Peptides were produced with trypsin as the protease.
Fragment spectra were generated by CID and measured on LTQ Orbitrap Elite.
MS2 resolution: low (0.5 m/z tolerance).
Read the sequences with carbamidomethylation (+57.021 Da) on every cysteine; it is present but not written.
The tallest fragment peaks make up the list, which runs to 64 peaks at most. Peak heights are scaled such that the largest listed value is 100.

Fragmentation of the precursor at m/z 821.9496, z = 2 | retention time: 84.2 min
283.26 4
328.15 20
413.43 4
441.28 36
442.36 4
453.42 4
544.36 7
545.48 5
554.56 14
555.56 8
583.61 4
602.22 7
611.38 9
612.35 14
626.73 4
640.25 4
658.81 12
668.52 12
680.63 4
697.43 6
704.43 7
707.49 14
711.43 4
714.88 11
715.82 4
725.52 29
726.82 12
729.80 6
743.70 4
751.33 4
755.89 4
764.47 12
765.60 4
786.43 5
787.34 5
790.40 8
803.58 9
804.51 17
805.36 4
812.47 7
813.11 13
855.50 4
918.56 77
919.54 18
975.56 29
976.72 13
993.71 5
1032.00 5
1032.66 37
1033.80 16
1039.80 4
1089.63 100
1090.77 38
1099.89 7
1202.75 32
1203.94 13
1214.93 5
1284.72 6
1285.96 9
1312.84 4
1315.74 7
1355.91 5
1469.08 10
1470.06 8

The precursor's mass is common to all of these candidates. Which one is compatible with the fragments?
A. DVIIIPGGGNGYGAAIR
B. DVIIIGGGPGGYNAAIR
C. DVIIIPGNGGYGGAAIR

Answer: B
Count of matched b and y ions: 17 for A, 23 for B and 17 for C.

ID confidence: almost certain
Ions assigned:
- b3, 328.15
- b4, 441.28
- b4 13C, 442.36
- y5, 544.36
- b5, 554.56
- a6, 583.61
- b6, 611.38
- y14^2, 658.81
- b7, 668.52
- a8, 697.43
- y6, 707.49
- y15^2, 714.88
- b8, 725.52
- y7, 764.47
- y7 13C, 765.60
- b9-H2O or y8-NH3, 804.51
- precursor-H2O^2, 813.11
- y9, 918.56
- y9 13C, 919.54
- y10, 975.56
- y10 13C, 976.72
- y11, 1032.66
- y11 13C, 1033.80
- y12, 1089.63
- y12 13C, 1090.77
- y13, 1202.75
- y13 13C, 1203.94
- b14, 1284.72
- y14, 1315.74
- b15, 1355.91